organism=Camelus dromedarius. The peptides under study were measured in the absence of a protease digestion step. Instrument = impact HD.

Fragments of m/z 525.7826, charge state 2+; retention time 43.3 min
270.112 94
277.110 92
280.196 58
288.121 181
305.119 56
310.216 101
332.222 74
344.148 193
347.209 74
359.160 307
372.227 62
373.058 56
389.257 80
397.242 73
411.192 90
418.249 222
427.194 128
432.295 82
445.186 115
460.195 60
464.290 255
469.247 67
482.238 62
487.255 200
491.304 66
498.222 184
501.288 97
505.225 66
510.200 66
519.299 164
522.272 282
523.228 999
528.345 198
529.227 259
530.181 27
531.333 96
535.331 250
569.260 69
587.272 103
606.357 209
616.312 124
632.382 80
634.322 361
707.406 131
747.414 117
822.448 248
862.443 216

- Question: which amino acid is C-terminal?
  Glycine, symbol G.

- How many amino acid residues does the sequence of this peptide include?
  Its length is 10 residues.

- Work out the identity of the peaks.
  [(270.112, "internal DTA-H2O"), (288.121, "internal DTA"), (344.148, "b3"), (347.209, "internal AKF"), (359.160, "internal DTAA"), (372.227, "internal TAAK"), (389.257, "internal KFI"), (418.249, "internal AAKF"), (427.194, "b4-H2O"), (445.186, "b4"), (464.290, "y4"), (498.222, "b5-H2O"), (535.331, "y5"), (569.260, "b6-H2O"), (587.272, "b6"), (606.357, "y6"), (707.406, "y7"), (822.448, "y8"), (862.443, "b8")]

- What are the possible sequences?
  {"DIDTAAKFIG": "99%"}

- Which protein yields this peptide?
  ATP synthase lipid-binding protein (Cadr_000016753, A0A5N4DEJ5), residues 203 to 212 (other genes whose proteins hold it: 2).

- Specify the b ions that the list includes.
  b3, b4, b6 and b8.